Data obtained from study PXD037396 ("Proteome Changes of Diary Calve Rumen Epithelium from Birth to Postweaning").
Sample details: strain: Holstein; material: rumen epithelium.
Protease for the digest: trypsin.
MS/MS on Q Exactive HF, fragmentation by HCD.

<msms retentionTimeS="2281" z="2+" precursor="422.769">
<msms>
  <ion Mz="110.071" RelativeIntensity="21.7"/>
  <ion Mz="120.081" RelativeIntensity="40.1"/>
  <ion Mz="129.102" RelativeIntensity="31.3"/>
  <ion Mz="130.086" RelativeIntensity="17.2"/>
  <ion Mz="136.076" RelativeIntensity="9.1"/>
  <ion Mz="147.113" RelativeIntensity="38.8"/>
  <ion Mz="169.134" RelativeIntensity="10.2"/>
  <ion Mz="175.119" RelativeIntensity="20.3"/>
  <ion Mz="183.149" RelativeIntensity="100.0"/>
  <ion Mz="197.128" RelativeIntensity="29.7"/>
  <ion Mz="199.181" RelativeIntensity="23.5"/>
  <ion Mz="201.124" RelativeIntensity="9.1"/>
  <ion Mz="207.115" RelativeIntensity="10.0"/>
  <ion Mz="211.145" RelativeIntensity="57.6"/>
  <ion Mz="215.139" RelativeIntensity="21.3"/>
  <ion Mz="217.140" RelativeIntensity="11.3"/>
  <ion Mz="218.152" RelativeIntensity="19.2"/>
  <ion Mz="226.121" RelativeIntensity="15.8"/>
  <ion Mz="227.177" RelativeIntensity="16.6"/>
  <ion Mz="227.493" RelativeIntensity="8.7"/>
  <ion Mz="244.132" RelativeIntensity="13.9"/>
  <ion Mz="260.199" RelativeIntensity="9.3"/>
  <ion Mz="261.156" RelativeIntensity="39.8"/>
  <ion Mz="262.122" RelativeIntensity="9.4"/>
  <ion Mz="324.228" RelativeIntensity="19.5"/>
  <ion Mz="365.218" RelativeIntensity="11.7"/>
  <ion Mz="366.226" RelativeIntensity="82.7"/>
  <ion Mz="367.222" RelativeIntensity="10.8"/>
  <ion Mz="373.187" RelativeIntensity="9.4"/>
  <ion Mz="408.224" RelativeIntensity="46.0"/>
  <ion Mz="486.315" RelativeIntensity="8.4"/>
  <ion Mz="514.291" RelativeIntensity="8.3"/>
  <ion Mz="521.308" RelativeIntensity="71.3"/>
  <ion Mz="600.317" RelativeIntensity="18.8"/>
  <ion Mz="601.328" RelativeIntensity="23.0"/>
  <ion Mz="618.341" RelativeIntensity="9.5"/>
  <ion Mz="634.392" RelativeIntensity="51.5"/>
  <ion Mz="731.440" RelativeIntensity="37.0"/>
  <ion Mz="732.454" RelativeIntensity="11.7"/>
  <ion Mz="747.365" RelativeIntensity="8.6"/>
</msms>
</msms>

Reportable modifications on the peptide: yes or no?
No.

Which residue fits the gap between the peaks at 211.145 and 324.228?
gap=113.083; residue=leucine or isoleucine (L/I); residue mass=113.084

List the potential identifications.
* LPIIFNK (near certain, 99%)

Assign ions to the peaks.
147.113 is y1+; 261.156 is y2+; 408.224 is y3+; 521.308 is y4+; 634.392 is y5+; 731.440 is y6+; 366.226 is y6++; 211.145 is b2+; 324.228 is b3+; 129.102 is y1-H2O+; 130.086 is y1-NH3+; 244.132 is y2-NH3+; 183.149 is a2+; 199.181 is internal II-CO; 227.177 is internal II; 120.081 is Imm-F

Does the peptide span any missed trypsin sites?
No missed cleavages.

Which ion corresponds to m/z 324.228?
That peak, m/z 324.228, is b3+: the first 3 residues (LPI), charge 1+.

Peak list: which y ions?
y1, y2, y3, y4, y5 and y6.